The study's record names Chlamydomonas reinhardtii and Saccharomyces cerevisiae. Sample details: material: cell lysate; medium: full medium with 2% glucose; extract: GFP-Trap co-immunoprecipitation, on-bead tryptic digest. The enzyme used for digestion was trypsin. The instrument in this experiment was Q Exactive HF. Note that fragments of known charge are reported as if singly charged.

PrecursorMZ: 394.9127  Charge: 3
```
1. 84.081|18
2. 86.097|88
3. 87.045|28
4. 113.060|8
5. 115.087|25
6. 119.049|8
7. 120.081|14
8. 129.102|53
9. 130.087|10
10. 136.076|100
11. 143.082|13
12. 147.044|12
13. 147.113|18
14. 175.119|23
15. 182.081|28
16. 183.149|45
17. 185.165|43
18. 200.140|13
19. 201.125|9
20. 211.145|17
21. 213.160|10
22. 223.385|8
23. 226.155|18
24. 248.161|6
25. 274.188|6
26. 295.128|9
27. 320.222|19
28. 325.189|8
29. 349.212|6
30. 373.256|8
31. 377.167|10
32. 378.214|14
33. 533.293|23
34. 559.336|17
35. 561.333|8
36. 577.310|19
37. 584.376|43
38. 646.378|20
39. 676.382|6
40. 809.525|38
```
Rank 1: YPLPKPINLK
Estimated confidence: fairly confident
Molecular formula: C58H95N13O13; Precursor error: -0.8 ppm; Intensity explained: 43%; Bonds covered: 3 of 9; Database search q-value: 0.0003; Protein's organism: Saccharomyces cerevisiae; Residues whose order the peaks leave open: Y1-L3, P4-K5, P6-L9
Peak assignments:
84.081,imm(K-NH3)
86.097,imm(L/I)
129.102,y1-H2O
130.087,y1-NH3
136.076,imm(Y)
147.113,y1
325.189,int. PIN
584.376,y5
809.525,y7